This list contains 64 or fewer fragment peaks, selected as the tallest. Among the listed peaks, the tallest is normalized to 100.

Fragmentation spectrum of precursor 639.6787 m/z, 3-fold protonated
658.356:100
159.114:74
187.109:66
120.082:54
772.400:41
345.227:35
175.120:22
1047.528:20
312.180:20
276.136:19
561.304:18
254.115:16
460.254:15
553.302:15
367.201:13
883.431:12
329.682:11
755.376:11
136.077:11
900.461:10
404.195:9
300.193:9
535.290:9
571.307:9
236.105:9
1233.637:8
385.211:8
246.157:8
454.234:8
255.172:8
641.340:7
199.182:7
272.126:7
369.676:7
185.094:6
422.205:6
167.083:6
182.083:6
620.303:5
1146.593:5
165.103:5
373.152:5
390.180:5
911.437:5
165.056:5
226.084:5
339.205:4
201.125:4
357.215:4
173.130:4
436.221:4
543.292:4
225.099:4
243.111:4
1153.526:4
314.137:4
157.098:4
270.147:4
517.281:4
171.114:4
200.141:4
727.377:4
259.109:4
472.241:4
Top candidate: SVLPSSLSVFQNPTDVAR
Probability correct: 99%
Modifications: none | Chemical formula: C84H137N23O28 | Calculated monoisotopic mass: 1916.0003 Da | Share of listed intensity explained: 77% | Bond coverage: 14 of 17 | Source protein: Serine/threonine-protein kinase B-raf (BRAF, P15056) | Protein positions: 129-146 | Observed mass: 1916.014 Da
Ion assignments: y1 (175.12), y2 (246.16), y3 (345.23), y4 (460.25), y5 (561.30), y6 (658.36), y6++ (329.68), y7 (772.40), y8 (900.46), y9 (1047.53), y10 (1146.59), y11 (1233.64), b2 (187.11), b3 (300.19), b6 (571.31), y5-H2O (543.29), y7-NH3 (755.38), y8-NH3 (883.43), b6-H2O (553.30), a2 (159.11), internal-PS-CO (157.10), internal-PS-H2O (167.08), internal-VA (171.11), internal-SL-CO (173.13), internal-PS (185.09), internal-SL (201.13), internal-QN (243.11), internal-PSS-H2O (254.12), internal-PSS (272.13), internal-FQ (276.14), internal-PTD (314.14), internal-LPSS (385.21), internal-FQN (390.18), internal-PSSLS (472.24), imm F (120.08)

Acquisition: Source organism: Homo sapiens. Fragmentation mode: HCD.